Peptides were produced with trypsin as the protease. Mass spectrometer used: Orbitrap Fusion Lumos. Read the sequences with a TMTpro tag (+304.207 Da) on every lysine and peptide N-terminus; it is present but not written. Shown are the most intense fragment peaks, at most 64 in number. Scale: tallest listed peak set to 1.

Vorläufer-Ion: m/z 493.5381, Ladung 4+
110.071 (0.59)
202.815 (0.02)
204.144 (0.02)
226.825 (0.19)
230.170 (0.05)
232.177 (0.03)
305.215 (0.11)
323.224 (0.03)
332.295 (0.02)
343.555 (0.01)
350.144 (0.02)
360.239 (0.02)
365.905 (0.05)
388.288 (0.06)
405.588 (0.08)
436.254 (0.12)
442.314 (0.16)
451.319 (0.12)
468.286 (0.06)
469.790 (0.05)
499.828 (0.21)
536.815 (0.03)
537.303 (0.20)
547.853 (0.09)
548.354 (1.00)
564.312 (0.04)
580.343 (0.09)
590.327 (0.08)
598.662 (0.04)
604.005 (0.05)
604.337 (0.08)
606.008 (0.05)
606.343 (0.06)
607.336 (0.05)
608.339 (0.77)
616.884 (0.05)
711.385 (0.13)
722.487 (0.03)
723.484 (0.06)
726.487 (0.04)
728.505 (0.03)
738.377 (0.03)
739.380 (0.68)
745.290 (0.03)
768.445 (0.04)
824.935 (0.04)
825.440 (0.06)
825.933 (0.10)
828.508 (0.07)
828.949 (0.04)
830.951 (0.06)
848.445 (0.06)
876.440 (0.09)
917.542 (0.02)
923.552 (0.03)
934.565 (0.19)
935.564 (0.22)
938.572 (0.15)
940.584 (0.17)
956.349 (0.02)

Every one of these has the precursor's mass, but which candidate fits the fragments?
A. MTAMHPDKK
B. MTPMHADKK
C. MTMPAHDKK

(A)
How many b and y ions match? 12 for A, 6 for B and 6 for C.

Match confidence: firm
Annotation:
- y1, 451.319
- y2 2+, 442.314
- y3 2+, 499.828
- y4 2+, 548.354
- y4 3+, 365.905
- y5 2+, 616.884
- y8 2+, 768.445
- b1, 436.254
- b2, 537.303
- b3, 608.339
- b4, 739.380
- b5, 876.440
- b3-H2O, 590.327
- a3, 580.343
- a4, 711.385
- a5, 848.445
- internal HPD, 350.144
- H immonium, 110.071
- intact tag, 305.215